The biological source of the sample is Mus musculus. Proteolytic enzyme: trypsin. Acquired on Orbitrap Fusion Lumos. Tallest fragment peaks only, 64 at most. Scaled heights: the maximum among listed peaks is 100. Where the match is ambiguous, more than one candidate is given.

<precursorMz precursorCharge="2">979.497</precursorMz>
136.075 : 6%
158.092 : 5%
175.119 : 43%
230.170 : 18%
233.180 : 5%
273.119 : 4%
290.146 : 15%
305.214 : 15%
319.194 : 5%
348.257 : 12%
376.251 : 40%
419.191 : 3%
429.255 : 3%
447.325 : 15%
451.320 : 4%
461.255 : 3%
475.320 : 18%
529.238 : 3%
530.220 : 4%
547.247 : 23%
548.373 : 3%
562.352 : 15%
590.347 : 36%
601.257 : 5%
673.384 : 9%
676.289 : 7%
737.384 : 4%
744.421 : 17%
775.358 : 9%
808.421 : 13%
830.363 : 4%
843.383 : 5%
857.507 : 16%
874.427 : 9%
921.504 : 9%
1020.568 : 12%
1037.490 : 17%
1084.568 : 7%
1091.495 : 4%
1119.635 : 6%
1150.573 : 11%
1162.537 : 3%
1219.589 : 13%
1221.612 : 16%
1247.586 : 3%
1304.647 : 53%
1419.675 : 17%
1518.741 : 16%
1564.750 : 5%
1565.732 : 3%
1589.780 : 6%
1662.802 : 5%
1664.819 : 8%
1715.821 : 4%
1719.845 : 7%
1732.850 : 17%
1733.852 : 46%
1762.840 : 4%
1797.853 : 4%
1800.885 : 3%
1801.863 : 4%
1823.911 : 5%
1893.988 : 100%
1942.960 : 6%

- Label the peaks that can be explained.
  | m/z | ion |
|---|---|
| 175.12 | y1 +R |
| 290.15 | y2 +D |
| 419.19 | y3 +E |
| 547.25 | y4 +Q |
| 676.29 | y5 +E |
| 775.36 | y6 +V |
| 874.43 | y7 +V |
| 1037.49 | y8 +Y |
| 1150.57 | y9 +L |
| 1221.61 | y10 +A |
| 376.25 | b1 +(+304.21)-A |
| 475.32 | b2 +V |
| 590.35 | b3 +D |
| 737.38 | b4 +M(+15.99) |
| 808.42 | b5 +A |
| 921.50 | b6 +L |
| 1084.57 | b7 +Y |
| 158.09 | y1-NH3 |
| 273.12 | y2-NH3 |
| 529.24 | y4-H2O |
| 530.22 | y4-NH3 |
| 1304.65 | y11-CH4SO |
| 1419.68 | y12-CH4SO |
| 1518.74 | y13-CH4SO |
| 673.38 | b4-CH4SO |
| 744.42 | b5-CH4SO |
| 857.51 | b6-CH4SO |
| 1020.57 | b7-CH4SO |
| 1119.64 | b8-CH4SO |
| 348.26 | a1 |
| 447.33 | a2 |
| 562.35 | a3 |
| 136.08 | imm(Y) |
| 305.21 | whole tag |

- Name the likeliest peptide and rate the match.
  (+304.21)-AVDM(+15.99)ALYVVEQEDR
Conf.: firm, 99%